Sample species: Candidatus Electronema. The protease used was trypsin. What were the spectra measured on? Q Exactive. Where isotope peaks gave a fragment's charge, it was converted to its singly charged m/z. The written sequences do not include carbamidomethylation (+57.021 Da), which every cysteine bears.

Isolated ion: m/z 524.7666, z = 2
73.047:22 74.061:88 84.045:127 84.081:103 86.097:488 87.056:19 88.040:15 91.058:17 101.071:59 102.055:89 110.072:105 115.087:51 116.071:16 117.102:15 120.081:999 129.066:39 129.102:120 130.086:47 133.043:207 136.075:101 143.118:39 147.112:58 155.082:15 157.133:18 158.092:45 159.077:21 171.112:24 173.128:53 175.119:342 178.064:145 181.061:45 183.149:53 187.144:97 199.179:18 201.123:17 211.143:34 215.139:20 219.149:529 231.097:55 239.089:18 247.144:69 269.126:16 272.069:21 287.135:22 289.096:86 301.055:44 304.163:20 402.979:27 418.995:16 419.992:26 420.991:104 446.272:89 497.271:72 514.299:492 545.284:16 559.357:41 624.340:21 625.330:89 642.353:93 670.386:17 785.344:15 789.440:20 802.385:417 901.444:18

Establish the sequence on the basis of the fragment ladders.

Precursor m/z 524.7666, charge 2+, neutral mass 1047.519 Da.

Beginning at water plus a proton (19.018), read the y ions from the C-terminus:
y1 175.119: +156.101 = R
y2 304.163: +129.044 = E
y4 514.299: +210.136 = a mass that would fit L/I + P
y5 642.353: +128.054 = Q
y6 802.385: +160.032 = C(+57.02)
y7 901.444: +99.059 = V
The gap from the last y ion to the whole peptide (MH+) is 147.08, which corresponds to F

Together the steps give FVCQ<210.136>ER, with each open stretch written as its mass.

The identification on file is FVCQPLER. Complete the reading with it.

210.136 = PL (calculated 210.137)
Whole peptide: calculated 1047.517 Da, measured 1047.519.

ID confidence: confident
Fragment annotation: Imm-F 120.081 | a2 219.149 | y4 514.299 | Imm-L/I 86.097 | y6 802.385 | y1 175.119 | Imm-C(cam) 133.043 | Imm-E-H2O 84.045 | y5 642.353 | y5-NH3 625.330 | Imm-E 102.055 | int. CQ 289.096 | y4-NH3 497.271 | b2 247.144 | Imm-Q 101.071 | int. PL-CO 183.149 | y1-NH3 158.092 | int. PL 211.143 | y2-NH3 287.135 | y5-H2O 624.340 | y2 304.163 | y7 901.444